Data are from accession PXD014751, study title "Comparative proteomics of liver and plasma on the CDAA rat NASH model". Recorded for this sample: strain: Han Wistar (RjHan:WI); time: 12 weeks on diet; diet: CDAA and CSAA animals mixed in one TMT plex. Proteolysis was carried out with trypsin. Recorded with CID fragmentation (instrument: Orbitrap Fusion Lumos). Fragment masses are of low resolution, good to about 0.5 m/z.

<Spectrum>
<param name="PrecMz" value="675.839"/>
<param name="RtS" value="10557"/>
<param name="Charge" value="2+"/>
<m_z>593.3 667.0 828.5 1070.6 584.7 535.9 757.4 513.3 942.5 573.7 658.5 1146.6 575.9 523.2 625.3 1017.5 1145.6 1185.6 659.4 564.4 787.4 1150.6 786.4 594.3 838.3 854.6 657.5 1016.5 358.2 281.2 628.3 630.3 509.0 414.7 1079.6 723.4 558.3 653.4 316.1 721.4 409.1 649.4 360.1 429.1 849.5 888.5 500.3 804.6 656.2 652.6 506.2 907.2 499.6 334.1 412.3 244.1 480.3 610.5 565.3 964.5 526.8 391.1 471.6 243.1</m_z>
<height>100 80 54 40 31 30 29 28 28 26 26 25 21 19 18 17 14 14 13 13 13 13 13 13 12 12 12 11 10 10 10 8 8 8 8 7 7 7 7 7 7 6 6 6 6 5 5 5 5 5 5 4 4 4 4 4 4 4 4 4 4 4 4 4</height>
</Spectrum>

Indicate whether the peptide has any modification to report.
Yes, this peptide has a TMT 6/10/11-plex tag on the N-terminus.

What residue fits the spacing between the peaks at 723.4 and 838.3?
Here the gap is 114.9, a match for aspartate (D) with its residue mass of 115.0.

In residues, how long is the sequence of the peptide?
Length: 10 residues.

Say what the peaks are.
667.0: precursor-H2O++ | 828.5: b6 | 1070.6: b8 | 757.4: b5 | 513.3: b3 | 942.5: b7 | 523.2: y4 | 1185.6: b9 | 838.3: y7 | 281.2: y2 | 628.3: b4 | 723.4: y6 | 409.1: y3 | 506.2: y4-NH3 | 610.5: b4-H2O | 391.1: y3-H2O

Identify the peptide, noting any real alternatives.
1) [TMT6plex]-GLIDEANQDF | almost certain, 99%

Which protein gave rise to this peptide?
Fibrinogen alpha chain (Fga, P06399), residues 73 to 82.